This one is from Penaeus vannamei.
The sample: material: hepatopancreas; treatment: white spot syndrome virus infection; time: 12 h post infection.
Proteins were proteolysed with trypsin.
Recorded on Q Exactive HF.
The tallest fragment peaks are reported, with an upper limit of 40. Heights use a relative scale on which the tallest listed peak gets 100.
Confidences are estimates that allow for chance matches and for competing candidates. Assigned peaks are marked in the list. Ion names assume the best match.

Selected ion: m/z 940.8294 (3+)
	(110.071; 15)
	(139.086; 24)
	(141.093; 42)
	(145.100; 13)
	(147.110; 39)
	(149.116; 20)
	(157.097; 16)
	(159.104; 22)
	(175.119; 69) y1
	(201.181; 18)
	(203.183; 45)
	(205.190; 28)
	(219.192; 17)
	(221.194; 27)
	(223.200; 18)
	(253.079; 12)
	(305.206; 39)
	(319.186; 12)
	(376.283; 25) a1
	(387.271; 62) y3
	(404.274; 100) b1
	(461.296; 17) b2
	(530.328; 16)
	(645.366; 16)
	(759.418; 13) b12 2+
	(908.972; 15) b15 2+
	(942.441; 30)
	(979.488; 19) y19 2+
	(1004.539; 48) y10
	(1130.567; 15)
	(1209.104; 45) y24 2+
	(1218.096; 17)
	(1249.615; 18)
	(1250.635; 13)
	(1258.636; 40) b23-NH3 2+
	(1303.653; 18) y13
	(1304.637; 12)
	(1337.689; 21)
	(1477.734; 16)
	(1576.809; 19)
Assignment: [iTRAQ8plex]-VGTTVTPTGWGRPSDSASGISDVLR
Posterior probability: 90%
Not ruled out: -
Modified residues: an iTRAQ 8-plex tag on the N-terminus | Formula: C114[13C]7H198N35[15N]O41 | Calculated monoisotopic mass: 2819.4720 Da | Precursor error: -2.0 ppm | Backbone bonds with an ion: 7 of 24 | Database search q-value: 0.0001 | Measured neutral mass: 2819.466 Da | Specificity: one end was not made by the enzyme